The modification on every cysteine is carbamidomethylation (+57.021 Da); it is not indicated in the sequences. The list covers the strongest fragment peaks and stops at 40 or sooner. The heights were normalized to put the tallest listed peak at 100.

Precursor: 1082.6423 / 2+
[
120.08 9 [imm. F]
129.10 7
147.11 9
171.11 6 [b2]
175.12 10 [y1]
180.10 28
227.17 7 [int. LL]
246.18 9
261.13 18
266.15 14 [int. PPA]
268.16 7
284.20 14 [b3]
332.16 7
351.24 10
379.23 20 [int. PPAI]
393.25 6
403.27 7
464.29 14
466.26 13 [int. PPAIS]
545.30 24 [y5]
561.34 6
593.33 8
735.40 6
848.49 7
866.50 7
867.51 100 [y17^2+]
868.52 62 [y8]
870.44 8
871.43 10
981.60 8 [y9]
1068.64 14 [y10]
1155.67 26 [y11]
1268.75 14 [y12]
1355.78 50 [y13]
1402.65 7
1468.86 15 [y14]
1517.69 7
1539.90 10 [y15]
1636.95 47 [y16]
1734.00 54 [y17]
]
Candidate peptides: {"IGIFPPAISISSIPLLPSSVR": "secure"}
Modified residues: none | Chemical formula: C102H170N24O27 | Precursor mass error: +1.5 ppm | Matched intensity: 73% | Bonds covered: 14 of 20 | Observed mass: 2163.270 Da | Order not fixed by the main ion series: I1-G2, P14-L16, P17-V20

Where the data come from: The analysed material came from Homo sapiens. Experimental condition: clinical group: histologically normal; time: fetal; material: heart; extract: basic reversed-phase peptide fractionation; method: basic reversed-phase fractionation, LTQ Orbitrap Elite; fraction: 02. The digesting enzyme was trypsin. Fragmentation by HCD.